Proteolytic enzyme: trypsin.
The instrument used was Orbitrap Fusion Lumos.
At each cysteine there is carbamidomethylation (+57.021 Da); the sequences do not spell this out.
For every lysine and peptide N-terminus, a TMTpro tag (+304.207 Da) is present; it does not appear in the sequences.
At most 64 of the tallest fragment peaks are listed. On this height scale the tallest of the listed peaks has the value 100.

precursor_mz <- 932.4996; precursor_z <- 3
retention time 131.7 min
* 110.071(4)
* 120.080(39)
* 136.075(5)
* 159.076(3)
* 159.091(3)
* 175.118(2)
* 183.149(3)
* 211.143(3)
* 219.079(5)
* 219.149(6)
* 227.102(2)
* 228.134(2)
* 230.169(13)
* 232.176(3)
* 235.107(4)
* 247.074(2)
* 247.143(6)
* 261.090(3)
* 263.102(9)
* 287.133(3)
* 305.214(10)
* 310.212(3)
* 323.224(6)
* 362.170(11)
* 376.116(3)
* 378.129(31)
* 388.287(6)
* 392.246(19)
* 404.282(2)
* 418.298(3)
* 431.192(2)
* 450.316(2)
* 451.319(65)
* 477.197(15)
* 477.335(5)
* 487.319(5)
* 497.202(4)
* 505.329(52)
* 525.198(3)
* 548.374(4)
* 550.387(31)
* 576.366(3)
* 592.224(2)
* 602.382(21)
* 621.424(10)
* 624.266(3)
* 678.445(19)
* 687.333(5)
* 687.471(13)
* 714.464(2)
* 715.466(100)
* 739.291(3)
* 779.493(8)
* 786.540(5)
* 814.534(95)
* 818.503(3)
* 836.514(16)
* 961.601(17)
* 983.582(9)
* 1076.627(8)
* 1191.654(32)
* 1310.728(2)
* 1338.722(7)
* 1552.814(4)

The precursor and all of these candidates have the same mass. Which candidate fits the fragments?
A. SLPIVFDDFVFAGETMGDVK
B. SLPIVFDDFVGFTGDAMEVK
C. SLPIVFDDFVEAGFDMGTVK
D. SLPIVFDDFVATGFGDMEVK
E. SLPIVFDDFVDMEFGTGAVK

E, which is SLPIVFDDFVDMEFGTGAVK.

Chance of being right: 99%
Peak labels:
y1 451.319
y2 550.387
y3 621.424
y4 678.445
y5 779.493
y6 836.514
y7 983.582
b1 392.246
b2 505.329
b3 602.382
b4 715.466
b5 814.534
b6 961.601
b7 1076.627
b8 1191.654
b9 1338.722
b11 1552.814
y6-H2O 818.503
b2-H2O 487.319
a2 477.335
a4 687.471
a5 786.540
a9 1310.728
internal-GT 159.076
internal-LP-CO 183.149
internal-LP 211.143
internal-DM-CO 219.079
internal-VF-CO 219.149
internal-GAV 228.134
internal-FD-CO 235.107
internal-DM 247.074
internal-VF 247.143
internal-ME 261.090
internal-FD 263.102
internal-GTGA 287.133
internal-PIV 310.212
internal-VFD 362.170
internal-DME 376.116
internal-FDD 378.129
internal-VFDD 477.197
internal-FDDF 525.198
internal-PIVFDD 687.333
imm F 120.080
cleaved tag 305.214